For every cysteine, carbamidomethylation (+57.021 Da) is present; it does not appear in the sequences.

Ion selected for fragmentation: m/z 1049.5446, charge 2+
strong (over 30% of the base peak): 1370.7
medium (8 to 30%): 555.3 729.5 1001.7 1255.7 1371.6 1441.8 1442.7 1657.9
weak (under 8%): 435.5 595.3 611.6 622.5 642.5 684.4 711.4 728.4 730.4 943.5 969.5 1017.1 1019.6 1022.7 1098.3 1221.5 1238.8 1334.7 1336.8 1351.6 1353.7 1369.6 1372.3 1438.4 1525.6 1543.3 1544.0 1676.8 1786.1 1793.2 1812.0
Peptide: QAIQDTAPSNETLSSPAVLR
How sure: 90%
Elemental formula: C88H148N26O33
Precursor error: +2.1 ppm
Backbone bonds with an ion: 8 of 19
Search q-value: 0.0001
Order taken from the database: Q1-I3, D5-T6, P8-E11, T12-L13, P16-R20
Interpreted peaks: y5 555.3, y6 642.5, b7 728.4, y7 729.5, y9 943.5, b12-H2O 1238.8, y12-H2O 1255.7, b13-H2O 1351.6, y13-NH3 1353.7, b13 1369.6, y13 1370.7, y13 13C 1371.6, y14 1441.8, y14 13C 1442.7, b15 1544.0, y16 1657.9, y17 1786.1

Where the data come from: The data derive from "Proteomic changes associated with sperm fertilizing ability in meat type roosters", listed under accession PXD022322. The sample analysed here came from Gallus gallus. Experimental condition: material: spermatozoa. The proteins were cleaved with trypsin. The data come from LTQ Orbitrap Velos. Fragments were measured at unit resolution, so match them within 0.5 m/z.